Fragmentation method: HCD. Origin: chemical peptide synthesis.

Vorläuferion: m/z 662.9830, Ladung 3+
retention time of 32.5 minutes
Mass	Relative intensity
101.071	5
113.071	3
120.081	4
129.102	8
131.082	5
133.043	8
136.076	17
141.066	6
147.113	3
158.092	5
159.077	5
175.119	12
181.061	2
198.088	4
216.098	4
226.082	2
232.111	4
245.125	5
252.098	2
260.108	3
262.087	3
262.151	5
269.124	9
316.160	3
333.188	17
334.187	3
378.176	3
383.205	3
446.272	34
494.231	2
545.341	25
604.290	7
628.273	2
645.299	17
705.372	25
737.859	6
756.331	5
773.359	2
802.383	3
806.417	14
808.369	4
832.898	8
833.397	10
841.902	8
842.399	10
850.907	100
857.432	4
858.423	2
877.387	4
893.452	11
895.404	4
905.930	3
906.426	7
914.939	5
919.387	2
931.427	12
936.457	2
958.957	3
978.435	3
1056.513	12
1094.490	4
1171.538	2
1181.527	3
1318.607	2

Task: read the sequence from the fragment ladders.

The precursor, m/z 662.9830 with charge state 3+, has neutral mass 1985.927 Da.

Starting from water plus a proton (19.018), the y series reads from the C-terminus:
y1 175.119: +156.101 = R
y2 262.151: +87.032 = S
y3 333.188: +71.037 = A
y4 446.272: +113.084 = L/I
y5 545.341: +99.069 = V
y6 705.372: +160.031 = C(+57.02)
y7 806.417: +101.045 = T
y8 893.452: +87.035 = S
y9 1056.513: +163.061 = Y
y10 1171.538: +115.025 = D
y11 1318.607: +147.069 = F
Intact peptide (MH+) less the final y ion: 668.33 = unidentified residues

b ladder (N-terminus first), start = proton (1.007):
b2 159.077: +158.070 = a gap that could be A + S, or G + T
b? 931.427: +772.350 = unidentified residues
b? 1094.490: +163.063 = Y
b? 1181.527: +87.037 = S

b 159.077 plus y 1318.607 differs from the neutral mass plus two protons by 510.26 = unidentified residues

These singly charged ions give only part of the sequence: <158.070><510.26>FDYSTC[Carbamidomethyl]VLASR. Mass does not tell L from I, so L stands for either.

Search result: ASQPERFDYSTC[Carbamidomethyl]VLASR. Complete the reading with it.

AS weighs 158.069, for the gap of 158.070.
QPER weighs 510.255, for the gap of 510.26.
Its calculated mass is 1985.927 Da, and the precursor gives 1985.927.

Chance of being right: 99%
Peak labels: 101.071 = imm Q; 120.081 = imm F; 131.082 = a2; 133.043 = imm C(cam); 136.076 = imm Y; 141.066 = b2-H2O; 158.092 = y1-NH3; 159.077 = b2; 175.119 = y1; 198.088 = int(SQ-H2O); 216.098 = int(SQ); 232.111 = int(C[Carbamidomethyl]V-CO); 245.125 = y2-NH3; 260.108 = int(C[Carbamidomethyl]V); 262.087 = int(TC[Carbamidomethyl]); 262.151 = y2; 269.124 = b3-H2O; 316.160 = y3-NH3; 333.188 = y3; 383.205 = int(PER); 446.272 = y4; 545.341 = y5; 645.299 = int(PERFD); 705.372 = y6; 737.859 = y12²⁺; 802.383 = y13²⁺; 806.417 = y7; 808.369 = int(PERFDY); 841.902 = y14-H2O²⁺; 842.399 = y14-NH3²⁺; 850.907 = y14²⁺; 893.452 = y8; 905.930 = y15-H2O²⁺; 906.426 = y15-NH3²⁺; 914.939 = y15²⁺; 931.427 = b8; 1056.513 = y9; 1094.490 = b9; 1171.538 = y10; 1181.527 = b10; 1318.607 = y11